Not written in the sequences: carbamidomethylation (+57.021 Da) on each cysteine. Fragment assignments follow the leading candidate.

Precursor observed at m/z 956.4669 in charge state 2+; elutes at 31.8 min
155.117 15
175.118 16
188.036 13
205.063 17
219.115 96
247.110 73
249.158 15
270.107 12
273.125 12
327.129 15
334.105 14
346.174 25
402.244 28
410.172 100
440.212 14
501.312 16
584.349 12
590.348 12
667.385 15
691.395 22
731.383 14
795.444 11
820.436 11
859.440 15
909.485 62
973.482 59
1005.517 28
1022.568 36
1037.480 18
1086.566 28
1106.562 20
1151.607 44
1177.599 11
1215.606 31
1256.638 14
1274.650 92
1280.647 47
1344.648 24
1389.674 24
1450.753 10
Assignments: 590.348 (y6), 691.395 (y7 +T), 820.436 (y8 +E), 1005.517 (y10 +GQ), 1106.562 (y11 +T), 1177.599 (y12 +A), 1274.650 (y13 +P), 1389.674 (y14 +D), 247.110 (b2 +M(ox)V), 410.172 (b3 +Y), 1256.638 (y13-H2O), 346.174 (b3-CH4SO), 219.115 (a2)
Peptide: M(ox)VYIDPATGQETGSSVIK
How sure: 0.99
PTMs: oxidation on M1
Mass error: -5.4 ppm
Measured neutral mass: 1910.919 Da
Order not shown by the fragments: M1-V2, G9-Q10, G13-K18

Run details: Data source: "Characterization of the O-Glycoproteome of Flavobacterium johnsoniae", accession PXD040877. Organism: Flavobacterium johnsoniae UW101. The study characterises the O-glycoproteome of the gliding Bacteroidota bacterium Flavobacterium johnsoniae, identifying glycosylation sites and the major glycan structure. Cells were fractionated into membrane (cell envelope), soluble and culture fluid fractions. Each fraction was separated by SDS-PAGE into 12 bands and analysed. The sample: strain: UW101; material: soluble fraction; extract: SDS-PAGE gel bands, trypsin digest. Proteolytic enzyme: trypsin. The mass spectrometer was Orbitrap Fusion Lumos.